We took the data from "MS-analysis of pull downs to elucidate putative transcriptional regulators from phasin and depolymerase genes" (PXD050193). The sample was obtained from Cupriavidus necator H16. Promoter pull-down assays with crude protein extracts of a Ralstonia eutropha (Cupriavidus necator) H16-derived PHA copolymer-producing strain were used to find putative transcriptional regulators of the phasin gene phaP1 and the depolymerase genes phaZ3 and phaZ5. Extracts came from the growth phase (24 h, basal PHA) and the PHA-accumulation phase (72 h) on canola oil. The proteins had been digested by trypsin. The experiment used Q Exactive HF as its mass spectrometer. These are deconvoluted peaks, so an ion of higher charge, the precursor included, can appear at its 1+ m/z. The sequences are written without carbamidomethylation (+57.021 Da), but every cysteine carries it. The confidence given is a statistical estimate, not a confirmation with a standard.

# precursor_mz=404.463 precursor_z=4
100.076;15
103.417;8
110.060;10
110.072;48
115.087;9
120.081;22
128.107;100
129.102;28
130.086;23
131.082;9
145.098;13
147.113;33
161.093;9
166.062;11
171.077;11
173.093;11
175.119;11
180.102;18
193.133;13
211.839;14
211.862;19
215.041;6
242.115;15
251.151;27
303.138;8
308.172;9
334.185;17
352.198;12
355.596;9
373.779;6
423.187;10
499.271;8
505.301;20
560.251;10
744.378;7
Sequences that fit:
1. IHTFIATSALHM[Oxidation]EK: high
Modifications: oxidation on M12; Formula: C72H115N19O21S; Calculated monoisotopic mass: 1613.8236 Da; Intensity explained: 41%; Protein: 2-isopropylmalate synthase (leuA, Q0KCT8); Organism: Cupriavidus necator; Precursor neutral mass: 1613.823 Da; Residues the ladder does not order: I1-H2, I5-S8, A9-L10, M12-E13
Peak identities: immonium H = 110.072, immonium F = 120.081, y1-H2O = 129.102, y1-NH3 = 130.086, y1 = 147.113, b2 = 251.151, b3-H2O = 334.185, b3 = 352.198, y3 = 423.187, b4 = 499.271, y4 = 560.251, y6 = 744.378